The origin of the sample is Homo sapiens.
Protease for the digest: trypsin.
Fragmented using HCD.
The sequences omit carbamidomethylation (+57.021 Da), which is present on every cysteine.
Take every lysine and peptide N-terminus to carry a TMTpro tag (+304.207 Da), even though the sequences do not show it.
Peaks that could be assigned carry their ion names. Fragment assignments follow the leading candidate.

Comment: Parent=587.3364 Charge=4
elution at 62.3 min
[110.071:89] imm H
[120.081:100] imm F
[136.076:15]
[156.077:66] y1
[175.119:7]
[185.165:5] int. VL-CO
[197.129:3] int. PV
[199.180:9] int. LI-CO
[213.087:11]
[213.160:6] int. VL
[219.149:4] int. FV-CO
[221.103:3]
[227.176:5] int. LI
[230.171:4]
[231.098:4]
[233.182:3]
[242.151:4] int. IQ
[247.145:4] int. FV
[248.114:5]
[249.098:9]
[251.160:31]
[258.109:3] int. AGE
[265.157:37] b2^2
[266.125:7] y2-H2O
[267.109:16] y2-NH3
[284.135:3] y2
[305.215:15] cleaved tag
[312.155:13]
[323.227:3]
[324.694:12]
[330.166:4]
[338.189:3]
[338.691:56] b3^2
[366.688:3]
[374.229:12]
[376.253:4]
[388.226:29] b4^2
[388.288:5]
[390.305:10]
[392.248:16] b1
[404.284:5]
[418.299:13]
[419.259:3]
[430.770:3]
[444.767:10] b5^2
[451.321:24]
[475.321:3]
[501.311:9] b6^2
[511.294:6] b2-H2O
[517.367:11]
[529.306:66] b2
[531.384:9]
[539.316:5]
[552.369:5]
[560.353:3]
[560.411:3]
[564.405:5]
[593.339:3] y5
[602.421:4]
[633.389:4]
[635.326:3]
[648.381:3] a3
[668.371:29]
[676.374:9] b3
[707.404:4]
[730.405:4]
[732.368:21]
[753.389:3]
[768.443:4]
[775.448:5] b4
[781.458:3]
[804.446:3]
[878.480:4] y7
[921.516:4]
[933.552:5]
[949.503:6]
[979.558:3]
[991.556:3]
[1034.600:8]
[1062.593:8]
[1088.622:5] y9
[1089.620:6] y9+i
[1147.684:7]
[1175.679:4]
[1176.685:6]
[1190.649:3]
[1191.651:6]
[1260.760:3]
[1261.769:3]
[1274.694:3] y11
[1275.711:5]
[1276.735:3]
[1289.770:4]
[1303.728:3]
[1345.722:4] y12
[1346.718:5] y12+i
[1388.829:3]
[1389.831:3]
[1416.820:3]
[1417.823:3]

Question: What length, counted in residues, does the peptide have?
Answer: The peptide is 18 residues long.

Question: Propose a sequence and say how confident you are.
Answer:
  SHFVLIAGEPLREPVIQH - 99%

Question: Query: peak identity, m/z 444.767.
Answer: At m/z 444.767: b5^2, corresponding to the first 5 residues (SHFVL), charge 2+.

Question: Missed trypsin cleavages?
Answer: 1, on the C-terminal side of R12.

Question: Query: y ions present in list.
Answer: y1, y2, y5, y7, y9, y11 and y12.

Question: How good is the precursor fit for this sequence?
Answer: Calculated m/z 587.3368 implies an error of -0.7 ppm.